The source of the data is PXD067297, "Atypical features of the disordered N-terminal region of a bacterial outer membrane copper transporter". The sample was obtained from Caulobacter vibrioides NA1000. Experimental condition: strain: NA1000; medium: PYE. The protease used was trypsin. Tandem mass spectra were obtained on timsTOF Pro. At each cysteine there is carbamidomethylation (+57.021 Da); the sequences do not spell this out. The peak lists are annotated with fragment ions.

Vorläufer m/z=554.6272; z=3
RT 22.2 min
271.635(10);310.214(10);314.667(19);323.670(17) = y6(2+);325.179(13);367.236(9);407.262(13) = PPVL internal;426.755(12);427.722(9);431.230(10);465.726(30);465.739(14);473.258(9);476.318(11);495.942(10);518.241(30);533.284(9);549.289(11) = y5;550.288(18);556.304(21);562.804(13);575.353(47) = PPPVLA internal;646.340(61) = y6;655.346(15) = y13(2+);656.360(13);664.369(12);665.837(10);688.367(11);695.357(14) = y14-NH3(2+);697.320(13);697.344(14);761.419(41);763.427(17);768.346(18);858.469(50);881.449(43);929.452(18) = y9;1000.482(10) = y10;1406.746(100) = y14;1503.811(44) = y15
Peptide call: SAPPPVLAPADPHAGHK, 90%
Chemical formula: C75H116N22O21
Error: -5.3 ppm
Bond coverage: 7 of 16
From protein: Copper resistance protein B (CCNA_01016, A0A0H3C699)
Protein positions: 37-53
Protein's organism: Caulobacter vibrioides
Observed mass: 1660.860 Da
Order not shown by the fragments: S1-A2, P5-L7, P9-D11, H13-K17